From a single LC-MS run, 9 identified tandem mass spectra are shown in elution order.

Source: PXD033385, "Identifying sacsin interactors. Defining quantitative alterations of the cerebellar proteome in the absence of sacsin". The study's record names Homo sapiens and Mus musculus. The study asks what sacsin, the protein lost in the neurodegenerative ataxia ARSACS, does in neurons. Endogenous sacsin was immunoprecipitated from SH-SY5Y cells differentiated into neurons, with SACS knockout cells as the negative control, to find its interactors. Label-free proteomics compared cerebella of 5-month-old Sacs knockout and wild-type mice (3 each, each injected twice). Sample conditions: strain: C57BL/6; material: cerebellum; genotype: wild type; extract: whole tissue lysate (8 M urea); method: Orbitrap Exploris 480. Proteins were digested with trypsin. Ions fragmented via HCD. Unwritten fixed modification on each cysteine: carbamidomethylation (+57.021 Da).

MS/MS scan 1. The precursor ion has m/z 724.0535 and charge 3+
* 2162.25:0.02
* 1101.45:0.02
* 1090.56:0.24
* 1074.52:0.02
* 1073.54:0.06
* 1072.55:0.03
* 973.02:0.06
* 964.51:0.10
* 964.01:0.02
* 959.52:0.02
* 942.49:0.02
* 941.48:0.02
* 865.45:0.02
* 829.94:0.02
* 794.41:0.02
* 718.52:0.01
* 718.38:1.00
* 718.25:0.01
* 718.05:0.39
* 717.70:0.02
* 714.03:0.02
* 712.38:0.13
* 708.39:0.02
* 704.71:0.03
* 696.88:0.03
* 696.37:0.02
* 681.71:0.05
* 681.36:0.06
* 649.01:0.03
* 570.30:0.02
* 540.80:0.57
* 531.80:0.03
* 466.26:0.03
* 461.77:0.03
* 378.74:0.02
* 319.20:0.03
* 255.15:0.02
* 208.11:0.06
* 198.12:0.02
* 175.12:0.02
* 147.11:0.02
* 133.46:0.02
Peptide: QPPTAAGRPVDASPRVPGGSPR
Chance of being right: 0.90
Matched peaks: y1 175.12, y6 570.30, y9++ 461.77, y11++ 540.80, y14++ 696.37, y20++ 973.02, y20+++ 649.01, b11 1090.56, y2-NH3 255.15, y11-H2O++ 531.80, y16-NH3++ 794.41, y17-NH3++ 829.94, y18-NH3++ 865.45, y20-H2O++ 964.01, y20-NH3++ 964.51, b2-H2O 208.11, b11-H2O 1072.55, b11-NH3 1073.54, b20-NH3++ 941.48, a2 198.12, precursor-H2O+++ 718.05, precursor-NH3+++ 718.38, y14++ isotope 696.88

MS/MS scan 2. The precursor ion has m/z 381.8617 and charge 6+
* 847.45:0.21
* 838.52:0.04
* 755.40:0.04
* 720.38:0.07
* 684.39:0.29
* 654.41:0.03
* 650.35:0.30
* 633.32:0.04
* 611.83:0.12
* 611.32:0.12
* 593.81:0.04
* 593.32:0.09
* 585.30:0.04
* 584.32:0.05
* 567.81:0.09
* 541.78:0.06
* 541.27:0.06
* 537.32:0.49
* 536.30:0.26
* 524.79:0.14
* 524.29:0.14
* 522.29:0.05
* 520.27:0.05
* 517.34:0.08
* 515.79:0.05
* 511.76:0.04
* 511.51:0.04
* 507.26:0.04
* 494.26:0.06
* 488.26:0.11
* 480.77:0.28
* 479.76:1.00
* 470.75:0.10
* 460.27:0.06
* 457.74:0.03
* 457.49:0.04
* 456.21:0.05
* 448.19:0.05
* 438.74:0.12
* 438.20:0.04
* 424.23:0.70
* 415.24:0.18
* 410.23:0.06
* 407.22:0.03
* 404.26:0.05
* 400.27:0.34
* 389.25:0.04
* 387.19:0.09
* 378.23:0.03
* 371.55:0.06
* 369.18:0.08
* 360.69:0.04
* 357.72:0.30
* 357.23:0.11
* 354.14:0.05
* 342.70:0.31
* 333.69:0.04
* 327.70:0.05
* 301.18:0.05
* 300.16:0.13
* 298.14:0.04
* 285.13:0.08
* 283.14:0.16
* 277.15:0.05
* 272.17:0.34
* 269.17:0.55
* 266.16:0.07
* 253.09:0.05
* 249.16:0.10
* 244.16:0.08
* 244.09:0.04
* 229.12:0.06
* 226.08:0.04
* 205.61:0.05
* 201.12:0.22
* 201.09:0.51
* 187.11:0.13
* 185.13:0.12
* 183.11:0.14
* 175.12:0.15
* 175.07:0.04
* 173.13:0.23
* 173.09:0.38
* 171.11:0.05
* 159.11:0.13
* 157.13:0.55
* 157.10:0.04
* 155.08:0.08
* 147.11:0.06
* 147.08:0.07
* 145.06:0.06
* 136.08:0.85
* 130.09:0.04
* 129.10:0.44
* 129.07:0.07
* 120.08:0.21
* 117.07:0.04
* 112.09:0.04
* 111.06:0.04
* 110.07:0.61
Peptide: SGVTDHYALDDHHALHLTRK
Chance of being right: 0.90
Matched peaks: y1 147.11, y3 404.26, y4 517.34, y5 654.41, y5++ 327.70, y7 838.52, y9+++ 371.55, b2 145.06, y1-H2O 129.10, y1-NH3 130.09, y13-NH3++ 755.40, a2 117.07, Imm-H 110.07, Imm-R-NH3 112.09, Imm-Y 136.08
Likely co-fragmented peptide: AEVSSSIYFHKPR (4+, m/z 380.95): y1 175.12, b2 201.09, y2 272.17, b3 300.16, b4 387.19, y3 400.27, y4 537.32, y5 684.39, y6 847.45

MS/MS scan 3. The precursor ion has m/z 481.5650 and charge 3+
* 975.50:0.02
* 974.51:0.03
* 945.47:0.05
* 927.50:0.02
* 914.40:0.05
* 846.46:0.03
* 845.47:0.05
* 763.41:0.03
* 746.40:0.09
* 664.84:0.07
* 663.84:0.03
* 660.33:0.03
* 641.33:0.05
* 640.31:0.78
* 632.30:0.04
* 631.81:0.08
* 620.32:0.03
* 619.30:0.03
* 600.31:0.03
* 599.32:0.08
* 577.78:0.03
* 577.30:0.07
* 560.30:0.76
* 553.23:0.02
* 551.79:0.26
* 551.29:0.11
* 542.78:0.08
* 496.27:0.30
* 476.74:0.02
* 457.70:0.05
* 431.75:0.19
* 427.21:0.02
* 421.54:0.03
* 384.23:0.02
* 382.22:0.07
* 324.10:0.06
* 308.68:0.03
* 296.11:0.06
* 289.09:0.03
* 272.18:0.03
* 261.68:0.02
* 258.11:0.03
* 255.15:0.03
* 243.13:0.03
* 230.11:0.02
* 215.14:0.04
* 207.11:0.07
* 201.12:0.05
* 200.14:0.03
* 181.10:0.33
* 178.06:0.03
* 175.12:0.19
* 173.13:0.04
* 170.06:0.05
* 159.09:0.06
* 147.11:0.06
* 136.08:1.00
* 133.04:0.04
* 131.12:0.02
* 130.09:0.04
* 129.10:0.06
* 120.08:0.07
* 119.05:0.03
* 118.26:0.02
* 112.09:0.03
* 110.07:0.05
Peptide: YCQEVFGRVER
Chance of being right: 0.99
Matched peaks: y1 175.12, y5++ 308.68, y6++ 382.22, y7++ 431.75, y8++ 496.27, y9++ 560.30, y10++ 640.31, y10+++ 427.21, b2 324.10, y5-NH3 599.32, y6-NH3 746.40, y7-NH3 845.47, y8-NH3 974.51, y9-H2O++ 551.29, y9-NH3++ 551.79, y10-NH3++ 631.81, a2 296.11, internal QE-CO 230.11, internal QE 258.11, internal CQ 289.09, Imm-R-NH3 112.09, Imm-F 120.08, Imm-C(cam) 133.04, Imm-Y 136.08

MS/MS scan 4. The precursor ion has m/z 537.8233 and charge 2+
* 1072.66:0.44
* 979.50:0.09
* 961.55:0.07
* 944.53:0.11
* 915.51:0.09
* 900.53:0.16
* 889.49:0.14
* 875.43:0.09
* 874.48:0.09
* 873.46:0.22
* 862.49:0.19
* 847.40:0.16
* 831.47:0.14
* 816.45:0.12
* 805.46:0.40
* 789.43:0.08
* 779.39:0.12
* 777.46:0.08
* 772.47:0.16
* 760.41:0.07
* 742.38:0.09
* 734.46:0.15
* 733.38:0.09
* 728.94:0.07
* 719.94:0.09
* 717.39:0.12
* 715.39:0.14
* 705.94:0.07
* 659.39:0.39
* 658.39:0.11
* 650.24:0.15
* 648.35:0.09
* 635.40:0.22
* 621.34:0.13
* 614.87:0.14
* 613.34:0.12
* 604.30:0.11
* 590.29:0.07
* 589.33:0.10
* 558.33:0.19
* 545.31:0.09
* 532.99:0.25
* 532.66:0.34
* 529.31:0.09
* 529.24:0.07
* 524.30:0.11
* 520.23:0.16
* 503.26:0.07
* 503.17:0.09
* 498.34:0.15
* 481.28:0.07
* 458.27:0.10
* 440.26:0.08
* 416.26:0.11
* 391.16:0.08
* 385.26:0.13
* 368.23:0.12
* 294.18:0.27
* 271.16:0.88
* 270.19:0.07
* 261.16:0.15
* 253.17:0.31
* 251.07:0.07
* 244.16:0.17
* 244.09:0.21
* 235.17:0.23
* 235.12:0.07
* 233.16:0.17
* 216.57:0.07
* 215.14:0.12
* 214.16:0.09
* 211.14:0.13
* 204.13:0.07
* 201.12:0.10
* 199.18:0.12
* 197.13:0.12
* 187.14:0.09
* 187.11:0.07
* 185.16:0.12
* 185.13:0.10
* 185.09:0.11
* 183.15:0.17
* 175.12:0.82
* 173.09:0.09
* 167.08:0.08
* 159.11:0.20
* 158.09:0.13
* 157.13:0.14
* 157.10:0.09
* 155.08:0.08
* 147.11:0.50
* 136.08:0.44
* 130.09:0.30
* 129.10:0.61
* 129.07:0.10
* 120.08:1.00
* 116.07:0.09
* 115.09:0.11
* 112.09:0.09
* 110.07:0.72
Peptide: IRFLEIQR
Chance of being right: 0.99
Matched peaks: y1 175.12, y3 416.26, y4 545.31, y5 658.39, y6 805.46, y7 961.55, y7++ 481.28, b2 270.19, b5 659.39, b6 772.47, b7 900.53, y1-NH3 158.09, y7-NH3 944.53, b2-NH3 253.17, precursor-NH3++ 529.31, Imm-R-NH3 112.09, Imm-F 120.08

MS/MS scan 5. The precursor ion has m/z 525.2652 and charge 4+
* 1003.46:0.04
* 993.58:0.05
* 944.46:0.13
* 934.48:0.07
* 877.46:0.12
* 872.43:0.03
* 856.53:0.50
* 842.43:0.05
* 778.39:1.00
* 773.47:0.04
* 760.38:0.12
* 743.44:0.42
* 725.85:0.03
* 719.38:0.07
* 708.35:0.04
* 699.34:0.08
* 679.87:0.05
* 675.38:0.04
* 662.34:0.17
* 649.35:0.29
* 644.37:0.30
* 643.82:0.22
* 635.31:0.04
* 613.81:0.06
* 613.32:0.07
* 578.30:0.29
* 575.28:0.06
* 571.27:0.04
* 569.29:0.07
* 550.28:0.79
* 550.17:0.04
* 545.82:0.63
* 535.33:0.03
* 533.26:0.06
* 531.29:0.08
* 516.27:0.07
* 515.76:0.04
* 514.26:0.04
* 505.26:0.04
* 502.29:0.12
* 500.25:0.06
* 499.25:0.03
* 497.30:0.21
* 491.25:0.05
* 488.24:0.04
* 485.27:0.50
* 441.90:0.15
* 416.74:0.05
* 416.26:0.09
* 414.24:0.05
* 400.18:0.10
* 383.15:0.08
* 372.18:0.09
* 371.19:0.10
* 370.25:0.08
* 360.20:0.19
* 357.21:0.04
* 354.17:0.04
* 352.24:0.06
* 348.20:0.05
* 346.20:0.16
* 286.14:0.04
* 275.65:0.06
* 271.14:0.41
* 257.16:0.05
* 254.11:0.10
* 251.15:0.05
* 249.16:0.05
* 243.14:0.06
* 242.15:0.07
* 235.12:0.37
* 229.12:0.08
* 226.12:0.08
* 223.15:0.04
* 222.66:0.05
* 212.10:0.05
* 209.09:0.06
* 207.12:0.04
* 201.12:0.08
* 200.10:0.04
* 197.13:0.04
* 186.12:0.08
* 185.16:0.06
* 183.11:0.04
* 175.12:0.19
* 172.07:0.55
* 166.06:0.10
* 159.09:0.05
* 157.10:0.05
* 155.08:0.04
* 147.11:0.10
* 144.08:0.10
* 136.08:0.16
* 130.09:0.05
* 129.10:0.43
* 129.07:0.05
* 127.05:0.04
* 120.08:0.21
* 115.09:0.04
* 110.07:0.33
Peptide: IQELEAQMGVMREELGHK
Chance of being right: 0.90
Matched peaks: y1 147.11, y8++ 500.25, y10++ 578.30, y11++ 643.82, b2 242.15, b3 371.19, b5 613.32, y1-H2O 129.10, y1-NH3 130.09, y8-H2O++ 491.25, y10-H2O++ 569.29, y11-NH3++ 635.31, y12-NH3++ 699.34, b3-NH3 354.17, Imm-H 110.07
Likely co-fragmented peptide: AGKLDPHLVLDQLR (3+, m/z 525.64): b2 129.07, y1 175.12, b3 257.16, b4 370.25, y3 416.26, b5 485.27, y4 531.29, y5 644.37, b7 719.38, y6 743.44, y7 856.53, y8 993.58

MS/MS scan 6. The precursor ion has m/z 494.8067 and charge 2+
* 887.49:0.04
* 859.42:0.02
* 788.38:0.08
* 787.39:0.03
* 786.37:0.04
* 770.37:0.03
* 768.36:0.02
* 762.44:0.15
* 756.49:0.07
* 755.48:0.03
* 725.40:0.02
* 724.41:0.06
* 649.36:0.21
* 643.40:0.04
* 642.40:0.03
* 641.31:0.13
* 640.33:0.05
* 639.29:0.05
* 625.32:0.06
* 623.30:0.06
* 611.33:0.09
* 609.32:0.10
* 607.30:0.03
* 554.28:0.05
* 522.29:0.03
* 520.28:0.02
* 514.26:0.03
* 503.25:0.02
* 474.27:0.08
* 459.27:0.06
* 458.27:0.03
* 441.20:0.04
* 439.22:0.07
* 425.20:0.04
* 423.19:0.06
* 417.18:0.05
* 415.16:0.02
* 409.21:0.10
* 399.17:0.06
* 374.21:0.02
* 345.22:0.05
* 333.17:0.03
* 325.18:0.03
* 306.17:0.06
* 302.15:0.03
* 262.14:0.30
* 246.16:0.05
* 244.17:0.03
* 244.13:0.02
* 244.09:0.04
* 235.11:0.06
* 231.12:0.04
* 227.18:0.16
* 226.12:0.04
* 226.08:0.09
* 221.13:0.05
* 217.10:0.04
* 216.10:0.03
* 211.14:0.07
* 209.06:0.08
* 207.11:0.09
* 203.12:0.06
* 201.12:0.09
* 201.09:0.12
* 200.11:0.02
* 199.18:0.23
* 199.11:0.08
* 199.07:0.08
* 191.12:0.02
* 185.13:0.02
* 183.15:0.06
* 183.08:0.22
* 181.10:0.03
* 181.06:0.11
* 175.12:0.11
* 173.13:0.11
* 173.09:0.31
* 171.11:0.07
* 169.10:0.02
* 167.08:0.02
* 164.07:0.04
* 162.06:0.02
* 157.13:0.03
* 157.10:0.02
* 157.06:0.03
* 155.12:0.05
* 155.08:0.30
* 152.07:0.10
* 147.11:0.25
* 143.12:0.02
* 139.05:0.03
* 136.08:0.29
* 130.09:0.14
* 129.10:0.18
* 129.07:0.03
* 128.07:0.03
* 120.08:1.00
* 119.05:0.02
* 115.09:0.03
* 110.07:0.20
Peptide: LIIPIYEK
Chance of being right: 0.95
Matched peaks: y1 147.11, y3 439.22, y5 649.36, y5++ 325.18, y6 762.44, b2 227.18, y1-H2O 129.10, y1-NH3 130.09, a2 199.18, Imm-Y 136.08

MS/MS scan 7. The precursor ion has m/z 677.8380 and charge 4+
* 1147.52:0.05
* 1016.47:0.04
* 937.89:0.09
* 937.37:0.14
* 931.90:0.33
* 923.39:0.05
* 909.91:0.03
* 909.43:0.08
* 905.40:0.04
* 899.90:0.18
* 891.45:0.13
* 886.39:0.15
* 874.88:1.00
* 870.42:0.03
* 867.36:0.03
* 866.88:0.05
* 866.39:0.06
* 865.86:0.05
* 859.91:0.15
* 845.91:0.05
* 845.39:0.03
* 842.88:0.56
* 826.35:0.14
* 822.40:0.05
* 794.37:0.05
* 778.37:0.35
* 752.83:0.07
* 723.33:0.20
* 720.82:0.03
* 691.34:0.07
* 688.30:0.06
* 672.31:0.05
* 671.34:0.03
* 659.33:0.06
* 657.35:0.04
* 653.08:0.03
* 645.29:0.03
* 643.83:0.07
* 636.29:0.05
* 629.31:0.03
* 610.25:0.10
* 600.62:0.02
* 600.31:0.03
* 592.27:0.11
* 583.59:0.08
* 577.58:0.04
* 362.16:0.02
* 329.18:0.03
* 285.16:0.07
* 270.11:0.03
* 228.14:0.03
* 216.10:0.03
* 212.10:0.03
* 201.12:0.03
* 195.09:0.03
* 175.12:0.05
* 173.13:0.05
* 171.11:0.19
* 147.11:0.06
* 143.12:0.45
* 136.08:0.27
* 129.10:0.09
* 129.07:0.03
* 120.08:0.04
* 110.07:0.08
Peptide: HGVFLVRDSSTSPGDYVLSVSENSR
Chance of being right: 0.90
Matched peaks: y1 175.12, y5 592.27, y6 691.34, y7 778.37, y8 891.45, b2 195.09, b11++ 600.31, b12++ 643.83, b16++ 859.91, b17++ 909.43, internal PGD 270.11, Imm-H 110.07, Imm-F 120.08, Imm-Y 136.08
Likely co-fragmented peptide: GLNPFERDSMYSQM(+15.99)WR (3+, m/z 678.30): b2 171.11, b3 285.16, y4 636.29, y5 723.33, y6 886.39, b10 1147.52

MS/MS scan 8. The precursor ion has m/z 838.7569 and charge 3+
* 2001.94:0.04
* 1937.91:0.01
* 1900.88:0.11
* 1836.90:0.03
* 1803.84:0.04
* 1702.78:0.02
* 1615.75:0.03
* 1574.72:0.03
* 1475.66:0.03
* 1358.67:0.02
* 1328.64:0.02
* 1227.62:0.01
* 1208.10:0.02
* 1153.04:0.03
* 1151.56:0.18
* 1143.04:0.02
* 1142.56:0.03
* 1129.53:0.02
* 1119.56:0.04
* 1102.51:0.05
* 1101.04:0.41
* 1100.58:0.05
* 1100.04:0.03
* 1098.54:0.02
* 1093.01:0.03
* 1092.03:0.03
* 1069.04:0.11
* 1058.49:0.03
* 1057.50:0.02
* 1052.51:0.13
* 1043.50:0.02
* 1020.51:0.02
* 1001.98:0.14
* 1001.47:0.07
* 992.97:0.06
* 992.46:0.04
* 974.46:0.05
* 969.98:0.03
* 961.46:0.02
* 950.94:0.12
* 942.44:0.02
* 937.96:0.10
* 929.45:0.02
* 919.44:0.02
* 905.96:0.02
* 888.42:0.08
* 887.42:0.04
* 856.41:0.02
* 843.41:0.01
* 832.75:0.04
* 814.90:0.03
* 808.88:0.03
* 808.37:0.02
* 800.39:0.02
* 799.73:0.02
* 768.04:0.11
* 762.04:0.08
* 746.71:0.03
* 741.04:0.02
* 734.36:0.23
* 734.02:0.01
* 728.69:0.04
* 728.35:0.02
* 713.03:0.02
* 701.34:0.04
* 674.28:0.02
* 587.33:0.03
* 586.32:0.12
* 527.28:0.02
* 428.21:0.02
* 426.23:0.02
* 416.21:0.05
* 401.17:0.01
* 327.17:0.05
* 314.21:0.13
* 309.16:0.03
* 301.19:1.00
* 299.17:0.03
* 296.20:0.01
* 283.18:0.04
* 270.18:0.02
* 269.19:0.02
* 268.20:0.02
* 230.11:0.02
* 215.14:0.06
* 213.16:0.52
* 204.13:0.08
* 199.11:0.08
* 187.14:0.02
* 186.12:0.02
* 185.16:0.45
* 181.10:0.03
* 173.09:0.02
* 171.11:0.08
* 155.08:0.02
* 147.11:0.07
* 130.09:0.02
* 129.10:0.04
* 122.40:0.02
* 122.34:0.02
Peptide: VLTPTQVM(+15.99)NRPSSISWDGLDPGK
Chance of being right: 0.99
Matched peaks: y1 147.11, y2 204.13, y3 301.19, y4 416.21, y6 586.32, y7 701.34, y8 887.42, y9 974.46, y13 1358.67, y15++ 814.90, y16++ 888.42, y17++ 937.96, y18++ 1001.98, y19++ 1052.51, y20++ 1101.04, y20+++ 734.36, y21++ 1151.56, y21+++ 768.04, y22++ 1208.10, b2 213.16, b3 314.21, y1-H2O 129.10, y1-NH3 130.09, y2-H2O 186.12, y3-H2O 283.18, y17-CH4SO++ 905.96, y17-NH3++ 929.45, y19-CH4SO++ 1020.51, y19-H2O++ 1043.50, y20-CH4SO++ 1069.04, y20-H2O++ 1092.03, y21-CH4SO++ 1119.56, y21-H2O++ 1142.56, y21-NH3++ 1143.04, b3-H2O 296.20, b20-H2O++ 1098.54, a2 185.16, precursor-H2O+++ 832.75, internal PG 155.08, internal GL 171.11, internal TP-H2O 181.10, internal LT-CO 187.14, internal TP 199.11, internal LT 215.14, internal TQ 230.11, internal PTQ-H2O 309.16, internal PTQ 327.17, internal DGLD 401.17, internal PTQV 426.23, internal TPTQ 428.21

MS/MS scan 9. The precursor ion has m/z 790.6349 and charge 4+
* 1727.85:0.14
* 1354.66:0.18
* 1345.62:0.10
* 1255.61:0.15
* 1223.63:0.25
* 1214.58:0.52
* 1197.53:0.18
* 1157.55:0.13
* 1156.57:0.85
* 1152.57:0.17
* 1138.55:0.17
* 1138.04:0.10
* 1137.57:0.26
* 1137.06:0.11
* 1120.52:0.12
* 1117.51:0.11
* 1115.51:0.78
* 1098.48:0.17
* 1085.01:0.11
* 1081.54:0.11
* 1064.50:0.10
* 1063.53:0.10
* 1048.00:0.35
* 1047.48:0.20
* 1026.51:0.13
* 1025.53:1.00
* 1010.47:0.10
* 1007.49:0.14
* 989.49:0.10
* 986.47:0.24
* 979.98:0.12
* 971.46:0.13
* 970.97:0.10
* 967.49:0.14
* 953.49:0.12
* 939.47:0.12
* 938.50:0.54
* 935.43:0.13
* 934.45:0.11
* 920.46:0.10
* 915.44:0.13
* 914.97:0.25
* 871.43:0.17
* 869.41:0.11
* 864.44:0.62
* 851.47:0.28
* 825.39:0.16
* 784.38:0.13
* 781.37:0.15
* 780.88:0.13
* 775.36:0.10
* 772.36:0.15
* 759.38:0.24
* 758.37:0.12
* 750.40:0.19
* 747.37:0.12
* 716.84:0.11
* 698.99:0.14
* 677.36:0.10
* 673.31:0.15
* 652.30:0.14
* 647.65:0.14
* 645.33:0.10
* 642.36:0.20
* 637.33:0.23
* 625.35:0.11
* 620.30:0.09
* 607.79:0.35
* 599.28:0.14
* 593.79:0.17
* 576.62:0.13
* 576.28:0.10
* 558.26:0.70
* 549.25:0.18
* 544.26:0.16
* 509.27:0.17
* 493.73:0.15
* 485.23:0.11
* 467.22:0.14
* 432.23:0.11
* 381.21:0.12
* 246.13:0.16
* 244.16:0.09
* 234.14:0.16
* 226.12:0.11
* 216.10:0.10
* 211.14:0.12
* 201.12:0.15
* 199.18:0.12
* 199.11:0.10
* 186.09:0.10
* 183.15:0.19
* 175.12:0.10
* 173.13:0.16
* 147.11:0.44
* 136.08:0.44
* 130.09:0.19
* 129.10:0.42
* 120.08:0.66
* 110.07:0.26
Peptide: EGANINAQSQNGFTPLYMAAQENHIDVVK
Chance of being right: 0.90
Matched peaks: y1 147.11, y3++ 173.13, y8 953.49, y9 1081.54, y10 1152.57, y11 1223.63, y12 1354.66, y13++ 759.38, y15 1727.85, y15++ 864.44, y15+++ 576.62, y16++ 914.97, y20++ 1138.04, y28++++ 758.37, b5 485.23, b6 599.28, y1-H2O 129.10, y1-NH3 130.09, y9-H2O 1063.53, y17-NH3++ 979.98, b5-H2O 467.22, b7-H2O 652.30, internal PLYMA 576.28, Imm-H 110.07, Imm-F 120.08, Imm-Y 136.08, y20++ isotope 1138.55
Likely co-fragmented peptide: QRFPLGGDDEVMSSTLQQFSK (3+, m/z 790.72): y2 234.14, y3 381.21, b3 432.23, y4 509.27, y5 637.33, b10 1115.51, y10 1156.57, b11 1214.58